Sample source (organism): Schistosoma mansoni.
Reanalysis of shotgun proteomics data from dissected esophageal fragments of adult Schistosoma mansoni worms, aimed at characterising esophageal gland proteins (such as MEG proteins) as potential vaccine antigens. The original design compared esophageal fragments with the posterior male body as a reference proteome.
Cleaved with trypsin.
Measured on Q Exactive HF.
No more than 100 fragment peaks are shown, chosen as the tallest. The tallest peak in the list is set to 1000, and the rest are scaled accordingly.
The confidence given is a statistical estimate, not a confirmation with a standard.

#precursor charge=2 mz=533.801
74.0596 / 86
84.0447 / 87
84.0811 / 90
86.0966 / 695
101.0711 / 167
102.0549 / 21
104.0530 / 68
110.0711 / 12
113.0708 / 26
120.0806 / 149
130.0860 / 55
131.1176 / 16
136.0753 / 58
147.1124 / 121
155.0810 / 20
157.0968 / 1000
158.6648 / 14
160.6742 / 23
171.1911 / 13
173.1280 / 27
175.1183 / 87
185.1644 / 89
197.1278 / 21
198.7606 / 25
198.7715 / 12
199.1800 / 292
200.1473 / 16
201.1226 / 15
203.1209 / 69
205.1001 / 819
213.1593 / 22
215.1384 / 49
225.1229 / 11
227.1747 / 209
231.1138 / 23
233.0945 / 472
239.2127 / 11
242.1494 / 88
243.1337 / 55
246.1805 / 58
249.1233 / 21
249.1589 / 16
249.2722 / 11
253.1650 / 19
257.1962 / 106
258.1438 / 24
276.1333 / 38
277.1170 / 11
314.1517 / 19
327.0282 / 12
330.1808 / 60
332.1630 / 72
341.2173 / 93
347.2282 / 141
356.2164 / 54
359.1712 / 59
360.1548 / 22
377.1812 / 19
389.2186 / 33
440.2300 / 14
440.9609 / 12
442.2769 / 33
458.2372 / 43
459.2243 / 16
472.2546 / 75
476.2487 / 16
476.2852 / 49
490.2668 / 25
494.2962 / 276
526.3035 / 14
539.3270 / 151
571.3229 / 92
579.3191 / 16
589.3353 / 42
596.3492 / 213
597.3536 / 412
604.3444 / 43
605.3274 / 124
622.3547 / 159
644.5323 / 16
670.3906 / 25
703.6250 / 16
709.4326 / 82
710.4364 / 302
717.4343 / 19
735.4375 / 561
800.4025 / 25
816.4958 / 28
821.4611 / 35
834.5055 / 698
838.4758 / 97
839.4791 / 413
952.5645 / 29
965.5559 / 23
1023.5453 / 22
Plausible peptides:
#1 TMVLQFTVK	99%
Monoisotopic mass: 1065.5893 Da; Intensity explained: 56%; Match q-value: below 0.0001; Neutral mass: 1065.587 Da
Identified fragments:
mz,ion
147.11,y1
246.18,y2
347.23,y3
494.30,y4
622.35,y5
735.44,y6
834.51,y7
233.09,b2
332.16,b3
130.09,y1-NH3
476.29,y4-H2O
604.34,y5-H2O
605.33,y5-NH3
717.43,y6-H2O
816.50,y7-H2O
314.15,b3-H2O
74.06,a1
205.10,a2
173.13,int(TV-CO)
185.16,int(VL-CO)
201.12,int(TV)
203.12,int(MV-CO)
213.16,int(VL)
231.11,int(MV)
242.15,int(LQ)
249.12,int(FT)
276.13,int(QF)
341.22,int(VLQ)
359.17,int(QFT-H2O)
377.18,int(QFT)
389.22,int(LQF)
472.25,int(MVLQ)
476.25,int(QFTV)
490.27,int(LQFT)
84.04,imm(Q-NH3)
84.08,imm(K-NH3)
86.10,imm(L/I)
101.07,imm(Q)
104.05,imm(M)
120.08,imm(F)
Probable co-eluting peptide: LLEIGPPGIR (2+), giving y1 175.12, b2 227.17, b3 356.22, y4 442.28, y5 539.33, y6 596.35, y7 709.43, y8 838.48